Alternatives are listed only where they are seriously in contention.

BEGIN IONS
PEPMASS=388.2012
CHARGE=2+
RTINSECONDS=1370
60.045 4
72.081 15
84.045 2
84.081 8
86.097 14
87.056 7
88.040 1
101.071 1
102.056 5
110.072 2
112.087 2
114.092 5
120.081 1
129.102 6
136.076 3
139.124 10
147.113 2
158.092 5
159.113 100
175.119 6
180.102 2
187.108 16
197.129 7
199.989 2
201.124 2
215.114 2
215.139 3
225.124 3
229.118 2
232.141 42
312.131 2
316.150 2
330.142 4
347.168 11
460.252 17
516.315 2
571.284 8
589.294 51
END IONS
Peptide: SVEIDGR (prob. 99%)
Chemical formula: C31H54N10O13
Calculated mass: 774.3872 Da
Precursor mass error: +0.9 ppm
Share of listed intensity explained: 82%
Bond coverage: 5 of 6
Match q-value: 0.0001
Measured neutral mass: 774.388 Da
Order not shown by the fragments: S1-V2
Peak labels: 175.119 = y1, 232.141 = y2, 347.168 = y3, 460.252 = y4, 589.294 = y5, 187.108 = b2, 316.150 = b3, 158.092 = y1-17, 215.114 = y2-17, 330.142 = y3-17, 571.284 = y5-18, 60.045 = a1, 159.113 = a2, 201.124 = internal-VE-28, 229.118 = internal-VE, 72.081 = imm. V, 84.045 = imm. E-18, 86.097 = imm. L/I, 88.040 = imm. D, 102.056 = imm. E, 112.087 = imm. R-17

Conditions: The sample derives from Schistosoma mansoni. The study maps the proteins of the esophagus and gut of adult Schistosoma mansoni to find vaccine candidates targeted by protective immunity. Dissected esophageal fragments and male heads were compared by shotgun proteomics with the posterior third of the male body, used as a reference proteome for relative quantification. Recorded for this sample: material: esophageal fragment; time: adult, 45 days after mouse infection. Peptides were generated by digestion with trypsin.